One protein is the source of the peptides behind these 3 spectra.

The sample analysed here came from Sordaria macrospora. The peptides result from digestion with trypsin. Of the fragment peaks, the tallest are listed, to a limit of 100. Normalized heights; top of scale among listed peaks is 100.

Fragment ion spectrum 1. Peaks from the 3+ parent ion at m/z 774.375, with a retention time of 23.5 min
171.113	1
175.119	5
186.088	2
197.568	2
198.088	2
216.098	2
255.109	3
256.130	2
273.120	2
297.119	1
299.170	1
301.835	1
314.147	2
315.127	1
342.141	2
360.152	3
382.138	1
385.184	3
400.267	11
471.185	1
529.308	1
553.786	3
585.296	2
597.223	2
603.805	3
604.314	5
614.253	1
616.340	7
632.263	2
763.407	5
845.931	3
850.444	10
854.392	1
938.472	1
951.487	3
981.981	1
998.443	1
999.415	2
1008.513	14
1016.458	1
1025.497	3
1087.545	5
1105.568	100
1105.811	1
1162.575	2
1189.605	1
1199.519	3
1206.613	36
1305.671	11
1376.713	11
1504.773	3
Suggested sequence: GSQSSNAGQQAVTPGTSFSEPKR
Certainty: 99%
Annotation: 171.11 -> int AV, 175.12 -> y1, 186.09 -> int NA, 198.09 -> int SQ-H2O, 216.10 -> int SQ, 255.11 -> b3-H2O, 256.13 -> int TPG, 273.12 -> b3, 299.17 -> int QAV, 314.15 -> int GQQ, 342.14 -> b4-H2O, 360.15 -> b4, 385.18 -> int AGQQ, 400.27 -> y3, 529.31 -> y4, 603.81 -> y11++, 614.25 -> b7-H2O, 616.34 -> y5, 632.26 -> b7, 763.41 -> y6, 850.44 -> y7, 951.49 -> y8, 999.42 -> b11-NH3, 1008.51 -> y9, 1087.55 -> y10-H2O, 1105.57 -> y10, 1199.52 -> b13-NH3, 1206.61 -> y11, 1305.67 -> y12, 1376.71 -> y13, 1504.77 -> y14

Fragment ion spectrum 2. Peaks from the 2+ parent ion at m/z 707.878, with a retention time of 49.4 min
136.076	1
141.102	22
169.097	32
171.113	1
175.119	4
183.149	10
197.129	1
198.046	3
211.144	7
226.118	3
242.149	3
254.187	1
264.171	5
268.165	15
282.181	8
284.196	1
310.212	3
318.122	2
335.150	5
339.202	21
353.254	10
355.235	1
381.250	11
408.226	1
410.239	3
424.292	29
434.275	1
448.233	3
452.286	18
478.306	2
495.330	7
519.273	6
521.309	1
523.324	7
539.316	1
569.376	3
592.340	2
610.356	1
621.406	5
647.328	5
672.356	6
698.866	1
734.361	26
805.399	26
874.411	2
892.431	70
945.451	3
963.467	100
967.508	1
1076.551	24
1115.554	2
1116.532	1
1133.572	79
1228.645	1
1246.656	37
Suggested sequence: APLGLASASQALC(cam)R
Certainty: 99%
Annotation: 141.10 -> a2, 169.10 -> b2, 171.11 -> int LG, 175.12 -> y1, 183.15 -> int PL-CO, 211.14 -> int PL, 242.15 -> int GLA, 254.19 -> a3, 264.17 -> b3-H2O, 268.17 -> int PLG, 282.18 -> b3, 284.20 -> int LGL, 318.12 -> y2-NH3, 335.15 -> y2, 339.20 -> b4, 355.24 -> int LGLA, 381.25 -> int PLGL, 424.29 -> a5, 434.28 -> b5-H2O, 448.23 -> y3, 452.29 -> b5, 495.33 -> a6, 519.27 -> y4, 523.32 -> b6, 539.32 -> int PLGLAS, 592.34 -> b7-H2O, 610.36 -> b7, 647.33 -> y5, 672.36 -> y13++, 698.87 -> precursor-H2O++, 734.36 -> y6, 805.40 -> y7, 892.43 -> y8, 945.45 -> y9-H2O, 963.47 -> y9, 1076.55 -> y10, 1115.55 -> y11-H2O, 1133.57 -> y11, 1228.65 -> y12-H2O, 1246.66 -> y12

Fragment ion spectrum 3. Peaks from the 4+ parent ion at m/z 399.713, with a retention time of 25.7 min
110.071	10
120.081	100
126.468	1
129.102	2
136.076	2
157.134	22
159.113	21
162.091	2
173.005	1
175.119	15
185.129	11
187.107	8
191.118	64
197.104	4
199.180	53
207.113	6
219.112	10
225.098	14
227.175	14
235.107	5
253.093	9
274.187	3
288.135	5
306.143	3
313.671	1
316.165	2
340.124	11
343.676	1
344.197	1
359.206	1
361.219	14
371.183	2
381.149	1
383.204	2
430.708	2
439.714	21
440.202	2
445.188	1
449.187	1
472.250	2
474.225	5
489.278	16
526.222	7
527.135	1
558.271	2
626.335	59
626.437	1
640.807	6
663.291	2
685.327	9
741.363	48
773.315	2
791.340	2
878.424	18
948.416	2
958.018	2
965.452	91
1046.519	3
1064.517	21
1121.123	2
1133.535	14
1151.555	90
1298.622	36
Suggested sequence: ILAFSVSHDHQSVR
Certainty: 99%
Annotation: 110.07 -> immonium H, 120.08 -> immonium F, 157.13 -> int LA-CO, 159.11 -> int SV-CO, 175.12 -> y1, 185.13 -> int LA, 187.11 -> int SV, 191.12 -> int AF-CO, 197.10 -> int SH-CO, 199.18 -> a2, 207.11 -> int FS-CO, 219.11 -> int AF, 225.10 -> int SH, 227.18 -> b2, 235.11 -> int FS, 253.09 -> int HD, 274.19 -> y2, 288.14 -> int AFS-H2O, 306.14 -> int AFS, 313.67 -> y5++, 340.12 -> int SHD, 361.22 -> y3, 371.18 -> y6++, 381.15 -> int DHQ, 430.71 -> y7-H2O++, 439.71 -> y7++, 472.25 -> y4-NH3, 474.23 -> y8-H2O++, 489.28 -> y4, 626.34 -> y5, 640.81 -> y11-H2O++, 685.33 -> y12++, 741.36 -> y6, 878.42 -> y7, 948.42 -> y8-NH3, 965.45 -> y8, 1046.52 -> y9-H2O, 1064.52 -> y9, 1133.54 -> y10-H2O, 1151.56 -> y10, 1298.62 -> y11

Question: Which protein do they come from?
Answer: DUF7924 domain-containing protein (SMACR_08776, A0A8S8ZJN9).

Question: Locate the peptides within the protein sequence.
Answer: APLGLASASQALCR (188-201), ILAFSVSHDHQSVR (374-387), GSQSSNAGQQAVTPGTSFSEPKR (488-510).

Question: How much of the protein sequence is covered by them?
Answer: 51 out of 513 residues (10%).